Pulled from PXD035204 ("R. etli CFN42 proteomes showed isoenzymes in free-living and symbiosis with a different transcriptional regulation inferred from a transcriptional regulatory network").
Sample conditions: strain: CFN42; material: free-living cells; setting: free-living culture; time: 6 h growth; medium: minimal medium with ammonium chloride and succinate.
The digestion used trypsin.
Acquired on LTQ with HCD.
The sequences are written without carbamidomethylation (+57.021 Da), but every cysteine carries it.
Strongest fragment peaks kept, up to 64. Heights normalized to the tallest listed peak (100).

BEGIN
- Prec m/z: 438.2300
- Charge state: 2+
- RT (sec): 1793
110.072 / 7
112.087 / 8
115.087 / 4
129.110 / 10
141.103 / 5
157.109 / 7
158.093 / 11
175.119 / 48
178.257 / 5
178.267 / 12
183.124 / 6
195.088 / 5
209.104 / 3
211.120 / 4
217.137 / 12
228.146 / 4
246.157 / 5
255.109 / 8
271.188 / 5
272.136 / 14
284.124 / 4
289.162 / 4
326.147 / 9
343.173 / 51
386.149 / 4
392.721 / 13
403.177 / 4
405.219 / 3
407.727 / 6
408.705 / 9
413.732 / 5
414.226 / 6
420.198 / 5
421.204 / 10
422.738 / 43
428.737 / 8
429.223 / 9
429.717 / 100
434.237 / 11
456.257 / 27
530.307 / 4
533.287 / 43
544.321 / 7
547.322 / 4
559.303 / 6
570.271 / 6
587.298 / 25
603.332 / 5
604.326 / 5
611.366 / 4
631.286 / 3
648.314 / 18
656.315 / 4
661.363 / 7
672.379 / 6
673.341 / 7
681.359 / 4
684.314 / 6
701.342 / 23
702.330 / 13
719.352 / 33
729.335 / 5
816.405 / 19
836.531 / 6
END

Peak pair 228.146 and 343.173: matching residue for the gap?
The difference is 115.027, which corresponds to aspartate (D), residue mass 115.027.

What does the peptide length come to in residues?
The peptide is 7 residues long.

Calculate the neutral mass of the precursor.
874.445 Da, obtained as 2 × (m/z − 1.00728).

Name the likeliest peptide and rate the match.
1) RADIMNR: 99%

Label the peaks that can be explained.
R-NH3 immonium: 112.087
y_1-H2O: 157.109
y_1-NH3: 158.093
y_1: 175.119
b_2-NH3: 211.120
b_2: 228.146
y_2-NH3: 272.136
y_2: 289.162
b_3-NH3: 326.147
b_3: 343.173
y_3-NH3: 403.177
parent-H2O++: 429.223
parent-NH3++: 429.717
b_4: 456.257
y_4: 533.287
a_5: 559.303
b_5-NH3: 570.271
b_5: 587.298
y_5-NH3: 631.286
y_5: 648.314
b_6-NH3: 684.314
b_6: 701.342
y_6-NH3: 702.330
y_6: 719.352